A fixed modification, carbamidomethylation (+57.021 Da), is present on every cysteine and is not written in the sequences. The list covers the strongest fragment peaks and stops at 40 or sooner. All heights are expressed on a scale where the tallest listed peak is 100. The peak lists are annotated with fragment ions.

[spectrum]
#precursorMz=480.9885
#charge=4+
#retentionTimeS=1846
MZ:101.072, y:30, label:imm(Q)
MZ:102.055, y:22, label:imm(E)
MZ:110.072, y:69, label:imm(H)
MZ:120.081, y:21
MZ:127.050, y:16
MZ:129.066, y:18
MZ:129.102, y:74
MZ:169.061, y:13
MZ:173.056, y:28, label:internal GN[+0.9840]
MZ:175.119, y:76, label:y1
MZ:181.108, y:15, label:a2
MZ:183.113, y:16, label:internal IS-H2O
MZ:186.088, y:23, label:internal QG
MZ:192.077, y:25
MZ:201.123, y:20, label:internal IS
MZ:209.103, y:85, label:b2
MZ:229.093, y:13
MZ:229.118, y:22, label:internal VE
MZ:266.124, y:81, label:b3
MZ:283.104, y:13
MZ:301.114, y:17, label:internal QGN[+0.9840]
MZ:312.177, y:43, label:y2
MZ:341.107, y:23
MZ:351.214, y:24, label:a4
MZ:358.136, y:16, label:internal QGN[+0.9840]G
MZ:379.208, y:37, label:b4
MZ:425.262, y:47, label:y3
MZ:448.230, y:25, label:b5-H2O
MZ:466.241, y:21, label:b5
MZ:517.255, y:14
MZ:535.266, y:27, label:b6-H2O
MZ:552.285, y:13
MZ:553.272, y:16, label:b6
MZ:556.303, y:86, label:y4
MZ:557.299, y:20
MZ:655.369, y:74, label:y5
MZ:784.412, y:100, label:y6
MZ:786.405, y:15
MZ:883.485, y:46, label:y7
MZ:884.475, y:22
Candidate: AHGISSQGN[+0.9840]GQVEVMLHR
Match probability: 85%
Alternative assignments: AHGISSQ[+0.9840]GNGQVEVMLHR (confidence 5%); AHGISSQGNGQ[+0.9840]VEVMLHR (confidence 5%)
PTMs: deamidation on N9
Calculated mass: 1919.9272 Da
Intensity explained: 78%
Cleavages seen: 12 of 17
Taxon: Homo sapiens
Observed mass: 1919.925 Da
Residues the ladder does not order: A1-H2, Q7-Q11

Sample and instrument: The sample originates from Homo sapiens. Digest: trypsin. Fragmentation was done with HCD.